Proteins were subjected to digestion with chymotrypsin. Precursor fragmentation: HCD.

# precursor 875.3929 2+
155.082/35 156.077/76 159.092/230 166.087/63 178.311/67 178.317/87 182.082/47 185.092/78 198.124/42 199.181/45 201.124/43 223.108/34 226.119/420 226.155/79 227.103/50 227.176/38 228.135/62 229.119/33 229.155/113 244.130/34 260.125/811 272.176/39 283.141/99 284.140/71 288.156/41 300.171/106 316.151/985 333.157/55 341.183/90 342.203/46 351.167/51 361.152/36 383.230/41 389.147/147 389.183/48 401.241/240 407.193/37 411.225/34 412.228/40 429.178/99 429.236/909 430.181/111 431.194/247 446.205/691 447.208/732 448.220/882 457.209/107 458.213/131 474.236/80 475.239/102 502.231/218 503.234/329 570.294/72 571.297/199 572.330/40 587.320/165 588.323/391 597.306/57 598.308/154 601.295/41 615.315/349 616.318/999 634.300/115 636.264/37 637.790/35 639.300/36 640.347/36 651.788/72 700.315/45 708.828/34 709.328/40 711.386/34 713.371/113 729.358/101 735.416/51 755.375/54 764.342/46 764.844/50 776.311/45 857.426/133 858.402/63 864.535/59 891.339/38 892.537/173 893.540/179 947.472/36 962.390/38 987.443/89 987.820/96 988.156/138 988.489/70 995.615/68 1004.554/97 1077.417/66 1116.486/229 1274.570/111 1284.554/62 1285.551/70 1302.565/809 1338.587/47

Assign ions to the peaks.
y(1) +F	166.087
y(2) +G	223.108
y(3) +Q	351.167
y(4) +P	448.220
y(5) +W	634.300
b(2) +PK	226.155
b(3) +D	341.183
b(5) +PY	601.295
b(6) +Q	729.358
b(7) +E	858.402
b(8) +E	987.443
b(9) +E	1116.486
b(10) +W	1302.565
b(10)^2	651.788
b(11)^2 +P	700.315
b(12)^2 +Q	764.342
y(3)-H2O	333.157
y(4)-NH3	431.194
b(10)-H2O	1284.554
b(10)-NH3	1285.551
a(10)	1274.570
PQG internal	283.141
PYQ internal	389.183
PYQEEE internal	776.311
immonium W	159.092
b(12)^2+i	764.844

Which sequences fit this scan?
PKDPYQEEEWPQGF
Conf.: very high, 99%

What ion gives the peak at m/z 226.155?
The signal at m/z 226.155 corresponds to b(2), namely the first 2 residues (PK), charge 1+.

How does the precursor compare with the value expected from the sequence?
Theoretical m/z = 875.3914, thus error = +1.7 ppm.

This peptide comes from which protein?
Lysosomal acid phosphatase (ACP2, P11117), residues 52 to 65.